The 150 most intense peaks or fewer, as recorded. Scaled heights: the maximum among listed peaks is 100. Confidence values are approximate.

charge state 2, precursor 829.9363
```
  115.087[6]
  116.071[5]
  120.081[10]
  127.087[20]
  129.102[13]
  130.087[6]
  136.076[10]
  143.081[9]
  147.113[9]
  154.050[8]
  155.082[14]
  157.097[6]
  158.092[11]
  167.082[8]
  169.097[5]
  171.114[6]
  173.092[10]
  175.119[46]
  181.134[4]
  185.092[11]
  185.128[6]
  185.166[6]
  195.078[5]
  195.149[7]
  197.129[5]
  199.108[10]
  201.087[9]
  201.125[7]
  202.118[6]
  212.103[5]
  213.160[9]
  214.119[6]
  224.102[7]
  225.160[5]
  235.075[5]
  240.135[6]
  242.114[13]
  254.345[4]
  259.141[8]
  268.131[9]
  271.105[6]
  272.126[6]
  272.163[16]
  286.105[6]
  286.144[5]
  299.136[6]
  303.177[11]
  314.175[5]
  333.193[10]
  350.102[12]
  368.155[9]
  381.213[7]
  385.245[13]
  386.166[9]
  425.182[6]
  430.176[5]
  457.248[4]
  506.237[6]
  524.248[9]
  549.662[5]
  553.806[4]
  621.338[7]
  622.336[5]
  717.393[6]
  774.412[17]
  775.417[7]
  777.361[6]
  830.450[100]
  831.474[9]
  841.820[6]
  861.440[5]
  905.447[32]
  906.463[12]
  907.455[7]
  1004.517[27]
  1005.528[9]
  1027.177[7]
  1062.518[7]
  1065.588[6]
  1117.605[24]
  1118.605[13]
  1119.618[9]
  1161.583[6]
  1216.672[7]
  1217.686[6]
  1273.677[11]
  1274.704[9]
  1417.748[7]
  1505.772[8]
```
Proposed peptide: GPSGSGVLVMGGPSSLTR - 0.99
Modified residues: none
Molecular formula: C69H119N21O24S
Theoretical neutral mass: 1657.8458 Da
Precursor mass error: +7.4 ppm
Share of listed intensity explained: 45%
Protein match: Ion transport domain-containing protein (CHLRE_09g390578v5, A0A2K3DE40)
Residues: 1374-1391
Observed mass: 1657.858 Da
Order not shown by the fragments: G1-P2, G12-T17
Peak assignments:
  175.119 y1
  717.393 y7
  774.412 y8
  905.447 y9
  1004.517 y10
  1117.605 y11
  1216.672 y12
  1417.748 y15
  155.082 b2
  242.114 b3
  299.136 b4
  386.166 b5
  158.092 y1-NH3
  259.141 y2-NH3
  224.102 b3-H2O
  368.155 b5-H2O
  425.182 b6-H2O
  524.248 b7-H2O
  127.087 a2
  214.119 a3
  129.102 internal GV-CO
  157.097 internal GV
  167.082 internal PS-H2O
  185.092 internal PS
  185.166 internal VL-CO
  201.125 internal SL
  212.103 internal GGP
  213.160 internal VL
  272.126 internal PSS
  775.417 y8 iso1
  1005.528 y10 iso1
  1118.605 y11 iso1
  1119.618 y11 iso2
  1217.686 y12 iso1

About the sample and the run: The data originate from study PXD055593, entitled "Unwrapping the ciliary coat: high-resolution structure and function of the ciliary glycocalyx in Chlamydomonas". The sample is from Chlamydomonas reinhardtii. Sample details: strain: M32; genotype: wild type; material: isolated cilia. The digest was prepared with trypsin. Fragmentation was carried out by HCD, with Q Exactive HF as the instrument.